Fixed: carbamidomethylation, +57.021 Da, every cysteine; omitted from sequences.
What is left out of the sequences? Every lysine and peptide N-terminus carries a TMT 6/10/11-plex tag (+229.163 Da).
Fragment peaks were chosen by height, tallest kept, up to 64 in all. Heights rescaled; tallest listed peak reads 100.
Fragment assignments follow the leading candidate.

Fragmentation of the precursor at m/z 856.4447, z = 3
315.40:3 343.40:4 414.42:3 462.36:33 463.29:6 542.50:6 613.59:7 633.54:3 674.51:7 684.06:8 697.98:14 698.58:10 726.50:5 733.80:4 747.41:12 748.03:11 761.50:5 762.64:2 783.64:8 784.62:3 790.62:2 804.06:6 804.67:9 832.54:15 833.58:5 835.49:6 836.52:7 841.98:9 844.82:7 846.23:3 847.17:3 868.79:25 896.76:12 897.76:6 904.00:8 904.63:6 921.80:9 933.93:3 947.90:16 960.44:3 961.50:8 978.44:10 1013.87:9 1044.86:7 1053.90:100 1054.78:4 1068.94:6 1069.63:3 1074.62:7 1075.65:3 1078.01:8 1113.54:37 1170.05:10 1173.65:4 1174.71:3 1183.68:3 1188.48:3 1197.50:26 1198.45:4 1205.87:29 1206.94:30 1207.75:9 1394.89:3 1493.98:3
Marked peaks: 462.36 y4 | 674.51 y6 | 761.50 y7 | 832.54 y8 | 961.50 y9 | 1074.62 y10 | 1173.65 y11 | 836.52 y15^2+ | 921.80 y17^2+ | 978.44 y18^2+ | 1013.87 y19^2+ | 343.40 b1 | 414.42 b2 | 542.50 b3 | 613.59 b4 | 726.50 b5 | 783.64 b6 | 896.76 b7 | 1394.89 b11 | 1493.98 b12 | 747.41 b12^2+ | 804.06 b13^2+ | 868.79 b14^2+ | 947.90 b16^2+ | 1053.90 b18^2+ | 1197.50 b21^2+ | 1044.86 b18-H2O^2+ | 315.40 a1 | 463.29 y4 13C | 762.64 y7 13C | 784.62 b6 13C | 833.58 y8 13C | 897.76 b7 13C | 1075.65 y10 13C | 1174.71 y11 13C
Suggested sequence: LAQALGLPYSEVIEASPDGTER plus a sodium ion in place of a proton (+21.982 Da), site not determined
Chance of being right: 0.90
Next best: n/a
Organism: Mus musculus | Observed mass: 2566.312 Da

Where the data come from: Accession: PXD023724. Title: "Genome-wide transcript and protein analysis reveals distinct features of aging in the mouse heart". This sample is of Mus musculus origin. Sample details: strain: Diversity Outbred; material: heart; mixed in run: 10 mice of ages 6, 12 and 18 months, both sexes. The peptides result from digestion with trypsin. Instrument: Orbitrap Fusion, CID. MS2 resolution: low (0.5 m/z tolerance).